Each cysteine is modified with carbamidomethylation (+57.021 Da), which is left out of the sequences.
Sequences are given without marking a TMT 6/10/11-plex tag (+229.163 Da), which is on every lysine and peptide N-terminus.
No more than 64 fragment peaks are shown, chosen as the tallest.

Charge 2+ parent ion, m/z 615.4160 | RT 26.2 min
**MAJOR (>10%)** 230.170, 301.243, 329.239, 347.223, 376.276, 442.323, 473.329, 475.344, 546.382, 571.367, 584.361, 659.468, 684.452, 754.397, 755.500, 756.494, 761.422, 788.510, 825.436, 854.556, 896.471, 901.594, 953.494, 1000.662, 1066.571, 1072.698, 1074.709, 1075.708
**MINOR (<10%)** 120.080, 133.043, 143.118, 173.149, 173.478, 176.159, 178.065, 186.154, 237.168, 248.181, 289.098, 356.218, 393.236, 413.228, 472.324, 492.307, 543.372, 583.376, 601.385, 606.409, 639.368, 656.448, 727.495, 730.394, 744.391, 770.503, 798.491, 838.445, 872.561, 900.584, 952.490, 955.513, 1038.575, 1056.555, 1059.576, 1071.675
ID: VIEIAVK - 70%; IVEIAVK - 5%; anything else - 25%
Fragment annotation (best match):
376.276  y1
475.344  y2
546.382  y3
659.468  y4
788.510  y5
901.594  y6
329.239  b1
442.323  b2
571.367  b3
684.452  b4
854.556  b6
770.503  y5-18
301.243  a1
543.372  a3
606.409  parent-18(2+)
356.218  internal-IEI
230.170  whole tag

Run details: The sample analysed here came from Chlamydomonas reinhardtii. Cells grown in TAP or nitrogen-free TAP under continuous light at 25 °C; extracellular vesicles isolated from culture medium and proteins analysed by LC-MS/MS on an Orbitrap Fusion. Recorded for this sample: material: extracellular vesicles from culture medium. Digestion: trypsin. MS2 spectra: HCD, acquired on Orbitrap Fusion.